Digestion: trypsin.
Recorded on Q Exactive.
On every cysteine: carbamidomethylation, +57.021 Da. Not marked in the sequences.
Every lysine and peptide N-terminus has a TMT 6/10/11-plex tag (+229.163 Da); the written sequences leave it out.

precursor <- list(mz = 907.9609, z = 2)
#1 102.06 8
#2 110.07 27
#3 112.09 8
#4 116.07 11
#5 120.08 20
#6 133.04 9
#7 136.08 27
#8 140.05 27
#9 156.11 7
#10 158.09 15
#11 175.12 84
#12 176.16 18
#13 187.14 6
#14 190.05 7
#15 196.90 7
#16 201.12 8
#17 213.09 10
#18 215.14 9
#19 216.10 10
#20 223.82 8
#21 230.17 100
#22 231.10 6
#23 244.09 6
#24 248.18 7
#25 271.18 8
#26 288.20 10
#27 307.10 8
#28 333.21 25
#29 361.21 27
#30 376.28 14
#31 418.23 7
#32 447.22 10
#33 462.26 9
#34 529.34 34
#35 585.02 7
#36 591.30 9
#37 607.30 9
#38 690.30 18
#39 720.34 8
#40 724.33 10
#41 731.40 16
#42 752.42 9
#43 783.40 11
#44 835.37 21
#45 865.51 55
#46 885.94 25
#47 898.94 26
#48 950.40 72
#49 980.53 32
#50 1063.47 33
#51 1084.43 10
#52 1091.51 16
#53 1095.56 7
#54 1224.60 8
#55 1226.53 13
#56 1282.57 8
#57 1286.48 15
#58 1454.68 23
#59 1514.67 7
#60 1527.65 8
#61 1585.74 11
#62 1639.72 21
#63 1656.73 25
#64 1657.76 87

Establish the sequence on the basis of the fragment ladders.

Neutral precursor mass: 1813.907 Da, from m/z 907.9609 at charge 2+.

y series, C-terminal residue first, counted from water plus a proton (19.018):
y1 175.12: +156.10 = R
y2 288.20: +113.08 = L/I
y(n) 752.42: +464.22 = a gap, left open
y(n) 865.51: +113.09 = L/I
y(n) 980.53: +115.02 = D
y(n) 1095.56: +115.03 = D
y(n) 1224.60: +129.04 = E
y(n) 1454.68: +230.08 = a gap consistent with E + T
Final y -> MH+: 360.23 = M with the terminal +229.16

Here is the b series, read from the N-terminus and starting from a proton (1.007):
b1 361.21: +360.20 = M with the terminal +229.16
b2 462.26: +101.05 = T
b3 591.30: +129.04 = E
b4 720.34: +129.04 = E
b5 835.37: +115.03 = D
b6 950.40: +115.03 = D
b7 1063.47: +113.07 = L/I
b8 1226.53: +163.06 = Y

Across the two ladders, b 1226.53 to the complement of y 288.20: 301.19 = a gap, left open

These singly charged ions give only part of the sequence: MTEEDDLY<gap 301.19>LR. Mass does not tell L from I, so L stands for either.

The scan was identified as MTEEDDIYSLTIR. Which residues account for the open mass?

The gap of 301.19 is SLT, calculated 301.164.
Whole peptide: calculated 1813.897 Da, measured 1813.907.

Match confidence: 0.90
Peak annotations:
whole tag: 230.17
y1: 175.12
b6: 950.40
y7: 865.51
b7: 1063.47
y8: 980.53
imm Y: 136.08
b1: 361.21
prec-H2O++: 898.94
a1: 333.21
y12: 1454.68
b5: 835.37
y1-NH3: 158.09
b8: 1226.53
y2: 288.20
internal-TE-H2O: 213.09
b3: 591.30
y6: 752.42
b2: 462.26
internal-LT: 215.14
y10: 1224.60
internal-SL: 201.12
b4: 720.34
imm R-NH3: 112.09
y2-NH3: 271.18
imm E: 102.06
y9: 1095.56
internal-LT-CO: 187.14
internal-TE: 231.10